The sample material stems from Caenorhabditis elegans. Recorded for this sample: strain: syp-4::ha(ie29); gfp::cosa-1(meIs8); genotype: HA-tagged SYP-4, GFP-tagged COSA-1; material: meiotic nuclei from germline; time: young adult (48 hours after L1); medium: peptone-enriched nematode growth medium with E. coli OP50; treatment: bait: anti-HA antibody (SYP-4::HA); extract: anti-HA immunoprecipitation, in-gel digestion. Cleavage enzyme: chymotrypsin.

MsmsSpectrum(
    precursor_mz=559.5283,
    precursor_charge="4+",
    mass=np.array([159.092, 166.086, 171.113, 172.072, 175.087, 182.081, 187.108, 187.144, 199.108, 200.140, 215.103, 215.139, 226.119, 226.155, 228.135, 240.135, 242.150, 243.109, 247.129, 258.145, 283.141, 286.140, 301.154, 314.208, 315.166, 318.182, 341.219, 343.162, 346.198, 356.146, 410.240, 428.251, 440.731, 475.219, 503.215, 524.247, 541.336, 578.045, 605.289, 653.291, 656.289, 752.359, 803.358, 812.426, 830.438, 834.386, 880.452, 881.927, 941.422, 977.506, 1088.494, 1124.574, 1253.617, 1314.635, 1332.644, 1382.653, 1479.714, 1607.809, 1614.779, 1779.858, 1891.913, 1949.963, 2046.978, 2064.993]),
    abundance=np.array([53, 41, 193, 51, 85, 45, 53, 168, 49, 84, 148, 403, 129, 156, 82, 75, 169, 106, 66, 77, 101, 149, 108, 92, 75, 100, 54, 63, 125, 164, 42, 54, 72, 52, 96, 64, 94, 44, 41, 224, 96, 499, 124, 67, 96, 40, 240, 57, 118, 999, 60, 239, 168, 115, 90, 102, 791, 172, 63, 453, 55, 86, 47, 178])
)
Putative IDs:
#1 GIDGIGDKPEEFPKVERSDF 0.99
Elemental formula: C99H151N25O34
Calculated mass: 2234.0855 Da
Backbone bonds with an ion: 15 of 19
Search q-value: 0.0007
Source protein: Nucleoside hydrolase (Y43F8C.13, Q9XWN7)
Position in protein: 88-107
Measured neutral mass: 2234.084 Da
Stretches of unproven order: G1-I2, G6-D7, R17-D19
Interpreted peaks: {"y1": 166.086, "b2": 171.113, "int KP": 226.155, "int GIG": 228.135, "a3": 258.145, "b3": 286.140, "int GDK": 301.154, "a4": 315.166, "b4": 343.162, "int PEE": 356.146, "y7²⁺": 440.731, "int PEEF": 503.215, "y4": 524.247, "y5": 653.291, "y6": 752.359, "y7": 880.452, "y15-NH3²⁺": 881.927, "y8": 977.506, "y9": 1124.574, "y10": 1253.617, "y11": 1382.653, "y12": 1479.714, "y13": 1607.809, "y15": 1779.858, "y17": 1949.963, "y18-H2O": 2046.978, "y18": 2064.993}